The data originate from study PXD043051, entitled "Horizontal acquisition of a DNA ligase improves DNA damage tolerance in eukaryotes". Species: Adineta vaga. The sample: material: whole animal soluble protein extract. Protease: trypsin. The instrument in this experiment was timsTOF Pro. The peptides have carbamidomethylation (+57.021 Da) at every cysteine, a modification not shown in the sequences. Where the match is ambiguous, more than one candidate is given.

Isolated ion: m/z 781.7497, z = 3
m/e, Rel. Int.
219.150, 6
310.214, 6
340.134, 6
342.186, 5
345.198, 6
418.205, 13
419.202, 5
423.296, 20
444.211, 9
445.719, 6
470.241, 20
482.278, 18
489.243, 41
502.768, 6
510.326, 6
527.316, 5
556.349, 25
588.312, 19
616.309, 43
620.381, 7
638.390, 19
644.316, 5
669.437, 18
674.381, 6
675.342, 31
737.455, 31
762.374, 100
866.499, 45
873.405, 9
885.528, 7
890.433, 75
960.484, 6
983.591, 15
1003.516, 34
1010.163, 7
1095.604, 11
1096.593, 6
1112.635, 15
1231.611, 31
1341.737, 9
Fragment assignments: 418.205 y3 +NER; 489.243 y4 +A; 588.312 y5 +V; 675.342 y6 +S; 762.374 y7 +S; 890.433 y8 +Q; 445.719 y8++; 1003.516 y9 +L; 1231.611 y11 +PM; 616.309 y11++; 983.591 b9; 1112.635 b10 +E; 873.405 y8-NH3; 1095.604 b10-NH3; 219.150 a2; 342.186 int(PML); 470.241 int(PMLQ); 510.326 int(P[+15.9949]LVIA); 638.390 int(P[+15.9949]LVIAQ)
Possible identities:
#1 FVP[+15.9949]LVIAQVEPMLQSSVANER	0.70
#2 FVPLVIAQVEPM[+15.9949]LQSSVANER	0.20
These differ only in where the modification sits.